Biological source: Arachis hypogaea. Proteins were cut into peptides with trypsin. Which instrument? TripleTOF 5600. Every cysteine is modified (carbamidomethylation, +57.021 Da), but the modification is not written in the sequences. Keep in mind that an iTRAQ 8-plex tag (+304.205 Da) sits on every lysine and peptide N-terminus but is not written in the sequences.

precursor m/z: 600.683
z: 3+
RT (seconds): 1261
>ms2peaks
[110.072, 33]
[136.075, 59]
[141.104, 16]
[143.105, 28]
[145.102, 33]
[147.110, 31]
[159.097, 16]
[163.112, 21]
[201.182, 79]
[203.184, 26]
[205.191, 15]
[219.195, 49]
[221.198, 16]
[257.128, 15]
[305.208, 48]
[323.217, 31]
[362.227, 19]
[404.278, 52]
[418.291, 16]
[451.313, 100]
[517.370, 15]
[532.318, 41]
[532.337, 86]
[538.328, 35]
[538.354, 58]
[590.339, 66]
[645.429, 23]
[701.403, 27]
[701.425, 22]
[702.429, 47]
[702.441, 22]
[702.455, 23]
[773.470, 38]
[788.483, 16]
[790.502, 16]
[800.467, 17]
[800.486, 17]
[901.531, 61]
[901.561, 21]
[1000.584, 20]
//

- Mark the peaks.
  y1 at 451.313 | y2 at 538.354 | y3 at 701.403 | y4 at 800.486 | b1 at 404.278 | b2 at 532.337 | b3 at 645.429 | b4 at 702.441 | b5 at 773.470 | b6 at 901.531 | b7 at 1000.584 | immonium Y at 136.075 | whole tag at 305.208

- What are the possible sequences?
  VQIGAQVVYSK (prob. 0.99)

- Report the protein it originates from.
  20 kDa chaperonin, chloroplastic (Ahy_B03g065281, A0A445A189), residues 142 to 152; the same sequence is also encoded elsewhere (other genes: 1).

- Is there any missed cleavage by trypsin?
  No missed cleavages.